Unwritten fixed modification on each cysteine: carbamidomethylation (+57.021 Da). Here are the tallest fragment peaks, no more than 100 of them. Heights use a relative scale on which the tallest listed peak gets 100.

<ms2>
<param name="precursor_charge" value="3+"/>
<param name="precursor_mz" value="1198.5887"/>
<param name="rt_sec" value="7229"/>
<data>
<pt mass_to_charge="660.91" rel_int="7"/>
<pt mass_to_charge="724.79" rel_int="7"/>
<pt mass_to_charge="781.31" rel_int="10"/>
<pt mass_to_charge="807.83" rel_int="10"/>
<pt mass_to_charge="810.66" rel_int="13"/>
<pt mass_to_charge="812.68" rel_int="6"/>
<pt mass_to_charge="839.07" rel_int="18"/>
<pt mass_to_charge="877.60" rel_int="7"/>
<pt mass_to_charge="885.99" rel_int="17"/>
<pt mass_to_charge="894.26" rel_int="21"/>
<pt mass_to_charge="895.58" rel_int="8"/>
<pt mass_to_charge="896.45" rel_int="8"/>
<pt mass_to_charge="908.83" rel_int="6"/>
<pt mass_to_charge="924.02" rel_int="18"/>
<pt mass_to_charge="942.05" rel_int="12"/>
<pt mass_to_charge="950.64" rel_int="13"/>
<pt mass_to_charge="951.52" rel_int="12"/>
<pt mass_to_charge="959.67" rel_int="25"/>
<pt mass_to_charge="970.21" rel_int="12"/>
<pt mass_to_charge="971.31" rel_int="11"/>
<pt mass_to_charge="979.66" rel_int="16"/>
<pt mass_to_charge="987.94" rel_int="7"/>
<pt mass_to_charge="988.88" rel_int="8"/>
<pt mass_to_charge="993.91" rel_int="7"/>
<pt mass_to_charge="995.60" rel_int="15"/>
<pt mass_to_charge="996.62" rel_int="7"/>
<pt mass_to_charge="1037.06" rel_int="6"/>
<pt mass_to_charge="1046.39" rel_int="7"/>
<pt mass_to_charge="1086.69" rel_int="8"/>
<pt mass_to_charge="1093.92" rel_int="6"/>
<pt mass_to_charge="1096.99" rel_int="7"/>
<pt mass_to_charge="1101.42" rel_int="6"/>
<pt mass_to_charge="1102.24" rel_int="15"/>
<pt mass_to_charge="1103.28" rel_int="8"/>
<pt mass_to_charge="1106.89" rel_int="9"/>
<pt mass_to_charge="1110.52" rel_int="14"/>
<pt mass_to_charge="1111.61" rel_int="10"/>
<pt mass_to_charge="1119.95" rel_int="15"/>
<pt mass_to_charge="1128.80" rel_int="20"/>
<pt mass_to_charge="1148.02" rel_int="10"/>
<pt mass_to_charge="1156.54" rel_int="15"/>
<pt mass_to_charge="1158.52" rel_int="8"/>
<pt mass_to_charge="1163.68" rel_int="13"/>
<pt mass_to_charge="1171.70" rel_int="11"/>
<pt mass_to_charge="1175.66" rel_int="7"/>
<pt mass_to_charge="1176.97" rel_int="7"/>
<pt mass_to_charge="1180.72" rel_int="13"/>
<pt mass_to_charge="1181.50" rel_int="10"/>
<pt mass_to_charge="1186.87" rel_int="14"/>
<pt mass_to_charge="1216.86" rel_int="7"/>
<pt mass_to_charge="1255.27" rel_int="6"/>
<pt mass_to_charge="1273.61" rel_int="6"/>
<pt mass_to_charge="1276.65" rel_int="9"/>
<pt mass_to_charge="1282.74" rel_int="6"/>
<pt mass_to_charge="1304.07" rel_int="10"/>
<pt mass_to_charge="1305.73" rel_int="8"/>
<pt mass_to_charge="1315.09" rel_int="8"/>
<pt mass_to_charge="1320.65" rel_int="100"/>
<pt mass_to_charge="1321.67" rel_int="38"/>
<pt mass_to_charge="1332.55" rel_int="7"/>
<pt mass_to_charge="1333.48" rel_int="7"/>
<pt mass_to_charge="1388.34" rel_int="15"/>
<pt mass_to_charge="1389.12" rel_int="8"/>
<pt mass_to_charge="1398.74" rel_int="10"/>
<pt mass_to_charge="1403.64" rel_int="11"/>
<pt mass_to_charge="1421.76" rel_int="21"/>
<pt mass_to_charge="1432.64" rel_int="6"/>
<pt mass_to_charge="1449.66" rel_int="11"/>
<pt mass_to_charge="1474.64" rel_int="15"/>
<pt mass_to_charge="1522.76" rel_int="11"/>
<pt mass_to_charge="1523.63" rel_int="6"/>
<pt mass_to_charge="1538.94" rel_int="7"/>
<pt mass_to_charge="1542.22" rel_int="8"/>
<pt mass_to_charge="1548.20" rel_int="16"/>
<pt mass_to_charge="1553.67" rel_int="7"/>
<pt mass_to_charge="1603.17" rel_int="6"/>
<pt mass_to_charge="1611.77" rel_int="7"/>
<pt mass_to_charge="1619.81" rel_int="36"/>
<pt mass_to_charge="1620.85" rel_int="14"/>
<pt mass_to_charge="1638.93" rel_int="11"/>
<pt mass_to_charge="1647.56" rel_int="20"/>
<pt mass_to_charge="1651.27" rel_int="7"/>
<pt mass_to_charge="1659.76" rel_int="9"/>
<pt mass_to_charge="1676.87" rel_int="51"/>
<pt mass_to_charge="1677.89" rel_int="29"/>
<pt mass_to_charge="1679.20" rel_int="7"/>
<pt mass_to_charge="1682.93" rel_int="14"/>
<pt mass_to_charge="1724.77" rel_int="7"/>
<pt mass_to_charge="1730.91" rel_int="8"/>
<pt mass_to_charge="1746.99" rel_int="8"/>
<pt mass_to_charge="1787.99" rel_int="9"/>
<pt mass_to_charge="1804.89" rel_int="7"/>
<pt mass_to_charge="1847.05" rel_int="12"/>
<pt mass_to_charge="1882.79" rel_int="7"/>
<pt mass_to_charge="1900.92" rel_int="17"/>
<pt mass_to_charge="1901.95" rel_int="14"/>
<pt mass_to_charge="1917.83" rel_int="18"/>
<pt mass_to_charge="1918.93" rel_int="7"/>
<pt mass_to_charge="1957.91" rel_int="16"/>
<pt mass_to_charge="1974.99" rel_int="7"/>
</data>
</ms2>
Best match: QTAAQFGDFHVM(+15.99)VNNAGLGPTTPIDTITEEQFK
Assignment confidence: 90%
PTMs: oxidation on M12
Chemical formula: C158H241N41O53S
Backbone bonds with an ion: 18 of 32
Source protein: Diacetyl reductase [(S)-acetoin forming] (butA, P66775)
Protein positions: 74-106
Fragment ions: 660.91 y11++, 724.79 b13++, 781.31 y6, 810.66 y14++, 839.07 b15++ or y15++, 894.26 y7 or b17-H2O++, 895.58 y16++, 924.02 y17++, 950.64 b18-H2O++ or y18-H2O++, 959.67 y18++ or b18++, 987.94 b19++, 995.60 y8, 996.62 y8 13C, 1110.52 y9, 1111.61 y9 13C, 1315.09 y24++, 1320.65 y11, 1321.67 y11 13C, 1332.55 b12-NH3, 1333.48 b12-NH3 13C, 1388.34 y25++, 1403.64 y12-H2O, 1421.76 y12, 1474.64 y27++, 1522.76 y13, 1523.63 y13 13C, 1548.20 y28++, 1611.77 y29++, 1619.81 y14, 1620.85 y14 13C, 1647.56 y30++, 1659.76 b15-NH3 or y15-NH3, 1676.87 y15, 1677.89 y15 13C, 1682.93 y31++, 1804.89 b17, 1847.05 y17, 1917.83 b18 or y18, 1974.99 b19

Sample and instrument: The specimen is from Staphylococcus aureus subsp. aureus str. Newman. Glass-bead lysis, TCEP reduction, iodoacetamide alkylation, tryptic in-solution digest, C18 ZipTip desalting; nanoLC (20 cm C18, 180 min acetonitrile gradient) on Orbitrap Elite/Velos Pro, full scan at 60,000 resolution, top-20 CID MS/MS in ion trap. Conditions of this sample: strain: Newman; material: cells; medium: chemically defined medium without methionine; treatment: methionine addition after methionine deprivation; dose: 10 mM methionine; time: 60 min after methionine addition; method: Orbitrap Elite, label-free. Digestion of the proteins employed trypsin. MS2 fragmentation method: CID. Fragment masses are of low resolution, good to about 0.5 m/z.